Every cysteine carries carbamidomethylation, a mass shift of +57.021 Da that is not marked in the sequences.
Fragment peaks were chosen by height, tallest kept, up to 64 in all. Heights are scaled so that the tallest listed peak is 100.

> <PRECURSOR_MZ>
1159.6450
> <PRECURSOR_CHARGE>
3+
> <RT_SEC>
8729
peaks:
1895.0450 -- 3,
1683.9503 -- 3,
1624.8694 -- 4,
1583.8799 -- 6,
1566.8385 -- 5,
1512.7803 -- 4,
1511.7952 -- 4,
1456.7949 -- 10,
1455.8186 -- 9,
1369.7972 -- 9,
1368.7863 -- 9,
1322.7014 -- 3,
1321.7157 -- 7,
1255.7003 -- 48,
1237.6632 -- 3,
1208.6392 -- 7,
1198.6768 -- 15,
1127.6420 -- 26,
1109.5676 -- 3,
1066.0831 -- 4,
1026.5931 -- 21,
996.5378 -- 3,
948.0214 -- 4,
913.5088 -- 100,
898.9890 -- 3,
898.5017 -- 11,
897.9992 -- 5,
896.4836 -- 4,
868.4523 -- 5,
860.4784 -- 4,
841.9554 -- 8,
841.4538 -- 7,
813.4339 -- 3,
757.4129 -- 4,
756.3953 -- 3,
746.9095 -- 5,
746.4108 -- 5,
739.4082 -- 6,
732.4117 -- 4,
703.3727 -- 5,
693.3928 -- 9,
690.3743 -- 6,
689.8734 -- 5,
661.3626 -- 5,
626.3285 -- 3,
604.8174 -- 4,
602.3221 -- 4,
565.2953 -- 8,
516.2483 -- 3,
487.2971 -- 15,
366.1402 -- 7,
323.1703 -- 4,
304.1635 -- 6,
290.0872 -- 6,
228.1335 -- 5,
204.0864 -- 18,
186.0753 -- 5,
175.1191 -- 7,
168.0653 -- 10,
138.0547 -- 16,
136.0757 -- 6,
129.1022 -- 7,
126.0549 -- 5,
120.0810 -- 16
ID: GVFPPQLEKPTM(ox)AVIGLVQSLGATIPITDLQAR [confident, 99%]
Mods: oxidation on M12
Elemental formula: C157H262N40O46S
Calculated mass: 3475.9113 Da
Precursor mass error: +0.5 ppm
Bonds covered: 21 of 32
Annotated peaks: y1 (175.1191); y4 (487.2971); y5 (602.3221); y6 (703.3727); y8 (913.5088); y9 (1026.5931); y10 (1127.6420); y11 (1198.6768); y12 (1255.7003); y13 (1368.7863); y14 (1455.8186); y15 (1583.8799); y17++ (898.5017); b3 (304.1635); b6 (626.3285); b7 (739.4082); b8 (868.4523); b9 (996.5378); b14 (1511.7952); b14++ (756.3953); b15 (1624.8694); b16++ (841.4538); b17++ (897.9992); y8-NH3 (896.4836); y15-NH3 (1566.8385); b26-NH3++ (1322.7014); a2 (129.1022); VQ internal (228.1335); PPQ internal (323.1703); PTM(ox)AV internal (516.2483); PPQLE internal (565.2953); PPQLEK internal (693.3928); Imm-F (120.0810); b16++ iso1 (841.9554); y13 iso1 (1369.7972)

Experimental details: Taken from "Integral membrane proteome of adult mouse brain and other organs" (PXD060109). Origin (species): Mus musculus. Sample details: genotype: wild type; material: lung; extract: integral membrane fraction (carbonate-extracted); time: adult. Digestion enzyme: trypsin.